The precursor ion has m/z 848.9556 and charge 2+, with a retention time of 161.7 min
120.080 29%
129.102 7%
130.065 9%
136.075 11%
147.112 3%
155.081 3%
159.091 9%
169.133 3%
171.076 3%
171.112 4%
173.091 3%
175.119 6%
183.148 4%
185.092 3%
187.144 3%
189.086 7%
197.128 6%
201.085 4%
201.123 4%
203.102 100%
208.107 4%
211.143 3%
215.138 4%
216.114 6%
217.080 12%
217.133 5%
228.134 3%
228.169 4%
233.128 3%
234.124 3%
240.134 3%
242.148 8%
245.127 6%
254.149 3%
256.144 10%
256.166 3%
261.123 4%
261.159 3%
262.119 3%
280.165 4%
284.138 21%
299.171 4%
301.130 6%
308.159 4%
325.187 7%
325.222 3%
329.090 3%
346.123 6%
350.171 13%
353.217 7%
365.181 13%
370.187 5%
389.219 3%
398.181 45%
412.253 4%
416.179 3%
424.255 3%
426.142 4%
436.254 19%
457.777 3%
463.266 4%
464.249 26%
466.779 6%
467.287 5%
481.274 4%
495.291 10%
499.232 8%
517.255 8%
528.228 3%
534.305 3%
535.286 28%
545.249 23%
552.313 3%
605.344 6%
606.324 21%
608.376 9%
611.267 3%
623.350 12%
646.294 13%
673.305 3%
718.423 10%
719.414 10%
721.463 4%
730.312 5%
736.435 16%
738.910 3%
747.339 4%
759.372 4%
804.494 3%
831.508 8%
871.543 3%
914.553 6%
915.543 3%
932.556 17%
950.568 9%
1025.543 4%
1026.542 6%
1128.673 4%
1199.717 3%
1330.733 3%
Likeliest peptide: QPVGVAAIITPWNFPS (0.99)
Modified residues: none
Elemental formula: C81H121N19O21
Precursor mass error: -1.1 ppm
Cleavages seen: 8 of 15
Protein's organism: Mus musculus
Neutral mass: 1695.897 Da
Order not shown by the fragments: Q1-V3, G4-V5, I9-T10, P11-N13, P15-S16
Peak identities: 203.102 -> y2 | 398.181 -> PWN internal | 120.080 -> F immonium | 535.286 -> b6-NH3 | 464.249 -> b5-NH3 | 545.249 -> PWNF internal | 606.324 -> b7-NH3 | 284.138 -> PW internal | 932.556 -> b10-H2O | 736.435 -> b8 | 365.181 -> b4-NH3 | 350.171 -> y3 | 623.350 -> b7 | 495.291 -> PVGVAA internal | 256.144 -> PW-CO internal | 719.414 -> b8-NH3 | 718.423 -> b8-H2O | 950.568 -> b10 | 159.091 -> W immonium | 499.232 -> TPWN internal | 831.508 -> b9-H2O | 242.148 -> VAA internal | 353.217 -> PVGV internal | 325.187 -> b3 | 605.344 -> b7-H2O | 197.128 -> PV internal | 245.127 -> FP internal | 301.130 -> WN internal | 217.133 -> FP-CO internal | 730.312 -> y6-NH3 | 463.266 -> b5-H2O | 171.112 -> VA internal | 215.138 -> IT internal | 747.339 -> y6 | 481.274 -> b5 | 299.171 -> GVAA internal | 308.159 -> b3-NH3 | 208.107 -> b2-H2O | 534.305 -> b6-H2O | 424.255 -> PVGVA internal | 552.313 -> b6 | 234.124 -> NF-CO internal | 254.149 -> PVG internal | 228.134 -> GVA internal | 262.119 -> NF internal | 185.092 -> y2-H2O | 169.133 -> PV-CO internal | 256.166 -> VGV internal | 187.144 -> IT-CO internal

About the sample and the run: Taxonomy: Mus musculus. Experimental condition: genotype: wild type. The protease used was trypsin. The mass spectrometer used was Q Exactive Plus, with HCD as the fragmentation method.